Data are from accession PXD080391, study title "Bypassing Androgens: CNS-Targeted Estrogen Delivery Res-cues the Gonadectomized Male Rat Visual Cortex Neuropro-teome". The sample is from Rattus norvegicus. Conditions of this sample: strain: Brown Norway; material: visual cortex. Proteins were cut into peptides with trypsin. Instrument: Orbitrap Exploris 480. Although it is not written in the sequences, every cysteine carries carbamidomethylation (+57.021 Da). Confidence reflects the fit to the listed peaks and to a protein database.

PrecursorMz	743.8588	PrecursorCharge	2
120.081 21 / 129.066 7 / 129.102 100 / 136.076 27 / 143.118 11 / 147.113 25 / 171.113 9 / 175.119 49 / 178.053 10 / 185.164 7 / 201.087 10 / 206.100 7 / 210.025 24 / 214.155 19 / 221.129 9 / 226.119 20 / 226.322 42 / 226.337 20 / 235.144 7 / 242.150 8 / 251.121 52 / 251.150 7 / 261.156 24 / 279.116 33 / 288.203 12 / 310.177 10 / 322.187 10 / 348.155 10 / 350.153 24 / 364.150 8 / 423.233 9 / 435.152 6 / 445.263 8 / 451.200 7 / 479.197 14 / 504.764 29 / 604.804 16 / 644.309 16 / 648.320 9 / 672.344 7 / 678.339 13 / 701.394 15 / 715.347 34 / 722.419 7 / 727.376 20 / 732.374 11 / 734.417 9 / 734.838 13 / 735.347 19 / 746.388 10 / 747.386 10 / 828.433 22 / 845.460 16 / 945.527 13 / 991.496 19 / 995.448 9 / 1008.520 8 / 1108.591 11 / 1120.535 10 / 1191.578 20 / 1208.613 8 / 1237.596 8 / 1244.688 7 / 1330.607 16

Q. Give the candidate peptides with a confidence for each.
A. MFAEYLASENRR (99%)

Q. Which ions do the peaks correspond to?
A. 175.119: y1 +R, 445.263: y3 +NR, 732.374: y6 +ASE, 845.460: y7 +L, 423.233: y7²⁺, 1008.520: y8 +Y, 504.764: y8²⁺, 1208.613: y10 +AE, 604.804: y10²⁺, 678.339: y11²⁺ +F, 279.116: b2 +MF, 350.153: b3 +A, 479.197: b4 +E, 644.309: y5-NH3, 715.347: y6-NH3, 828.433: y7-NH3, 991.496: y8-NH3, 1120.535: y9-NH3, 1191.578: y10-NH3, 251.121: a2, 451.200: a4, 735.347: precursor-NH3²⁺, 201.087: int. AE, 348.155: int. FAE, 364.150: int. AEY, 120.081: immonium F, 136.076: immonium Y

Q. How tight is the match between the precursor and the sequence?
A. A theoretical m/z of 743.8590 puts the error at -0.3 ppm.

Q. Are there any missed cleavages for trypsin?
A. Missed after R11; count 1.

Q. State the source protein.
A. Coatomer subunit epsilon (Cope, A6KA59), residues 86 to 97 (not unique: other genes encoding it, 1).

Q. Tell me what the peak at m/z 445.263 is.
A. The ion at m/z 445.263 is y3, corresponding to the last 3 residues (NRR), charge 1+.